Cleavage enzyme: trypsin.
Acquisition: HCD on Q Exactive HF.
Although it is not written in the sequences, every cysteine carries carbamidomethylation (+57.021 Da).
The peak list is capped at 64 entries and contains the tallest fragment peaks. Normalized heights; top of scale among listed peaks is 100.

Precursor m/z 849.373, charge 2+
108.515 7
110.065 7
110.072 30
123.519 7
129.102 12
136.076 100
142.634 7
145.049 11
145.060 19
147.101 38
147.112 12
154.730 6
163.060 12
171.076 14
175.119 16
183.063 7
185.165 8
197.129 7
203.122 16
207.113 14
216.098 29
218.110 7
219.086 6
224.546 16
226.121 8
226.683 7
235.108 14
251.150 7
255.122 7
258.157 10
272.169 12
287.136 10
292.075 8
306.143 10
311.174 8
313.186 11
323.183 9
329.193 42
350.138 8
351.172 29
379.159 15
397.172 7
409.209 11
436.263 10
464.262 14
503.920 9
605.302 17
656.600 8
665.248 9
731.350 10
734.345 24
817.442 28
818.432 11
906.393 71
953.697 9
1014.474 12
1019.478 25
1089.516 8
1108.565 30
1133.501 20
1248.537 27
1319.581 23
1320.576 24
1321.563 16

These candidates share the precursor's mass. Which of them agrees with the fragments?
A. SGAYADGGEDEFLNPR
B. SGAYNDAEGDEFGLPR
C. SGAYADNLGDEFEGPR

C - SGAYADNLGDEFEGPR.

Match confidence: high
Fragment matches:
Imm-Y: 136.076
b2: 145.060
y1: 175.119
AY-CO internal: 207.113
b3: 216.098
AY internal: 235.108
y2: 272.169
AYA internal: 306.143
y3: 329.193
b4: 379.159
y5: 605.302
y6: 734.345
y8: 906.393
y9: 1019.478
y11: 1248.537
y12: 1319.581
y12 13C: 1320.576